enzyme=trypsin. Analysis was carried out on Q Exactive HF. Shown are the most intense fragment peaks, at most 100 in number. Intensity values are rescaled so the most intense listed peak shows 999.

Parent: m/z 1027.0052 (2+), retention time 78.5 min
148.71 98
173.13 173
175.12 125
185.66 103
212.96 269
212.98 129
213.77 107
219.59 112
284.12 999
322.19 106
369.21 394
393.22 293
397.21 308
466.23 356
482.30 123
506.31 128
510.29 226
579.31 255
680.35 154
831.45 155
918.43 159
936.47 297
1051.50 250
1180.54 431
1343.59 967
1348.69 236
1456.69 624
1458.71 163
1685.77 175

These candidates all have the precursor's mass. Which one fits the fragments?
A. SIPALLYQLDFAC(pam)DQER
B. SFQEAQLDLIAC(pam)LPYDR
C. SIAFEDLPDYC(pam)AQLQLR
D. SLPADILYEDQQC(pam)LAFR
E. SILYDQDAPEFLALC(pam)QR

Choice D (SLPADILYEDQQC(pam)LAFR). How many b and y ions does each candidate match? 3 for A, 1 for B, 1 for C, 11 for D and 1 for E.

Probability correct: 99%
Interpreted peaks: {"284.12": "PAD internal", "1343.59": "y10", "1456.69": "y11", "1180.54": "y9", "369.21": "b4", "466.23": "b5-H2O", "397.21": "LPAD internal", "936.47": "y7", "393.22": "y3", "579.31": "b6-H2O", "1051.50": "y8", "510.29": "PADIL internal", "173.13": "a2", "918.43": "y15-NH3²⁺", "680.35": "y5", "506.31": "y4", "175.12": "y1", "322.19": "y2"}